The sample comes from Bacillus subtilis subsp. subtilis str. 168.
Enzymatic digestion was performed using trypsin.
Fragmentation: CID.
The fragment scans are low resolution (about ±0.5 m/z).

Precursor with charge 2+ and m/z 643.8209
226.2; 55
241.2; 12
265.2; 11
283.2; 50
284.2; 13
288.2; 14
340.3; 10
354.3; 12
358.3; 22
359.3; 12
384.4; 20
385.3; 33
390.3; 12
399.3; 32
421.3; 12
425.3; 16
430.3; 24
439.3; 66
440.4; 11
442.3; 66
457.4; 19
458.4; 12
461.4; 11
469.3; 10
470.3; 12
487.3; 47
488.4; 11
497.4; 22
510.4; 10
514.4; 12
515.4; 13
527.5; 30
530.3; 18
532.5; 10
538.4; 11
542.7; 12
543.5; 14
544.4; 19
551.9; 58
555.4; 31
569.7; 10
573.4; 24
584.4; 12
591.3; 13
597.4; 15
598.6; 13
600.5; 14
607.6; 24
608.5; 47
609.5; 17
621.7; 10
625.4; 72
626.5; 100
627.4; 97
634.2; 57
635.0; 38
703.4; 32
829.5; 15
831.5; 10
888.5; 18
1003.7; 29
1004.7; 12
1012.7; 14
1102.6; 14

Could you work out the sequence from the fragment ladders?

With m/z 643.8209 and charge 2+, the precursor has a neutral mass of 1285.627 Da.

The y ions, taken from the C-terminus, build up from water plus a proton (19.018):
y ion 390.3: +371.3 = a gap, not read here
y ion 461.4: +71.1 = A
y ion 532.5: +71.1 = A
y ion 703.4: +170.9 = a mass that would fit G + N
y ion 831.5: +128.1 = K/Q
y ion 888.5: +57.0 = G
y ion 1003.7: +115.2 = D
y ion 1102.6: +98.9 = V
The gap from the last y ion to the whole peptide (MH+) is 184.0, which corresponds to a mass that would fit A + L/I, or P + S

Start at 1.007 (a proton) and follow the b series from the N-terminus:
b ion 399.3: +398.3 = a gap, not read here
b ion 584.4: +185.1 = a mass that would fit A + N, or G + K/Q
b ion 1012.7: +428.3 = a gap, not read here
Beyond the last b ion, up to the whole peptide (MH+, less water): 255.9 = maybe K/Q + K/Q

Given the precursor mass, the b ion at 1012.7 and the y ion at 390.3 break bonds that are 115.4 apart: D

Together the steps give [184.0 Da]VDG(K/Q)[170.9 Da]AAD[255.9 Da], with each open stretch written as its mass.

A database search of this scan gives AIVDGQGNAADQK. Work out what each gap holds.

AI accounts for the 184.0 gap (calc. 184.121).
GN accounts for the 170.9 gap (calc. 171.064).
QK accounts for the 255.9 gap (calc. 256.154).
Total: 1285.626 Da calculated, 1285.627 Da from the precursor.

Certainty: firm
Labelled peaks: 390.3 y3, 461.4 y4, 532.5 y5, 703.4 y7, 831.5 y8, 888.5 y9, 1003.7 y10, 1102.6 y11, 551.9 y11²⁺, 608.5 y12²⁺, 399.3 b4, 584.4 b6, 1012.7 b11, 514.4 y5-H2O, 515.4 y5-NH3, 1004.7 y10+i